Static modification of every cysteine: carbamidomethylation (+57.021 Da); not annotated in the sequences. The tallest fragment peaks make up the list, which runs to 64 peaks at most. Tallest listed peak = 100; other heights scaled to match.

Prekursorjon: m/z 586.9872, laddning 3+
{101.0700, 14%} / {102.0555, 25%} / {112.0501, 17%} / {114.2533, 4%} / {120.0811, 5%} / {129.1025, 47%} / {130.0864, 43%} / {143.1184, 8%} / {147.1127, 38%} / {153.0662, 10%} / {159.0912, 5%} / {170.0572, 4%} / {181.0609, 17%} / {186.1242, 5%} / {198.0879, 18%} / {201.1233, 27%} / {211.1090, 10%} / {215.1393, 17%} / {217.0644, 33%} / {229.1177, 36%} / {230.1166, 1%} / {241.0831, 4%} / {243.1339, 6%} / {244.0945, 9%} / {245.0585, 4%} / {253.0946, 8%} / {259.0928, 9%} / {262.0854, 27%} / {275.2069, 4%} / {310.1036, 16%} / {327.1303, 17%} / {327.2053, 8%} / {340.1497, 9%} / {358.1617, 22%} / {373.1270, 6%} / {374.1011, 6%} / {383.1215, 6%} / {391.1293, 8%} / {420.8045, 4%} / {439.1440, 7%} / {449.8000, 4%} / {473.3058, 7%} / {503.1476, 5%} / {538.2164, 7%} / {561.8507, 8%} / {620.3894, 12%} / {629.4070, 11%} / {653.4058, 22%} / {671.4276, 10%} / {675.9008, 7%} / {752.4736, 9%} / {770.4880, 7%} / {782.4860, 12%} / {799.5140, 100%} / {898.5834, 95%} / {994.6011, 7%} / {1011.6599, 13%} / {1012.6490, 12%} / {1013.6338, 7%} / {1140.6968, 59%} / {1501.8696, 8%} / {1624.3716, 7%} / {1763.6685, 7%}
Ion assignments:
  147.1127 y1 +K
  275.2069 y2 +K
  473.3058 y4 +PT
  629.4070 y5 +R
  799.5140 y7 +GI
  898.5834 y8 +V
  449.8000 y8(2+)
  1011.6599 y9 +I
  1140.6968 y10 +E
  620.3894 y11(2+) +V
  262.0854 b2 +M[Oxidation]N
  391.1293 b3 +E
  129.1025 y1-H2O
  130.0864 y1-NH3
  782.4860 y7-NH3
  561.8507 y10-H2O(2+)
  675.9008 y12-H2O(2+)
  198.0879 b2-CH4SO
  245.0585 b2-NH3
  327.1303 b3-CH4SO
  374.1011 b3-NH3
  503.1476 b4-NH3
  201.1233 int(EV-CO)
  211.1090 int(EV-H2O)
  215.1393 int(EI-CO)
  229.1177 int(EV)
  241.0831 int(EE-H2O)
  243.1339 int(EI)
  244.0945 int(NE)
  259.0928 int(EE)
  340.1497 int(EEV-H2O)
  358.1617 int(EEV)
  102.0555 imm(E)
Best candidate: M[Oxidation]NEEVEIVGIRPTKK
P(correct): 0.99
Calculated monoisotopic mass: 1757.9346 Da | Error: +3.0 ppm | Intensity explained: 72% | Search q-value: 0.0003 | Source protein: Elongation factor Tu (tuf, S5ZR24) | Protein positions: 240-254 | Neutral mass: 1757.940 Da | Residues whose order the peaks leave open: M1-N2, G9-I10, P12-T13

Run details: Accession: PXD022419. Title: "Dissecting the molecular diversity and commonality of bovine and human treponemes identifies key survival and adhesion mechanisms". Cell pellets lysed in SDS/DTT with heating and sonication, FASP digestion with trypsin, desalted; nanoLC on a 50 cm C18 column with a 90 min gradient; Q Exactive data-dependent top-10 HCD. Conditions of this sample: organism: Treponema pedis; material: cell pellet. Digestion protease: trypsin. Acquisition was done on Q Exactive.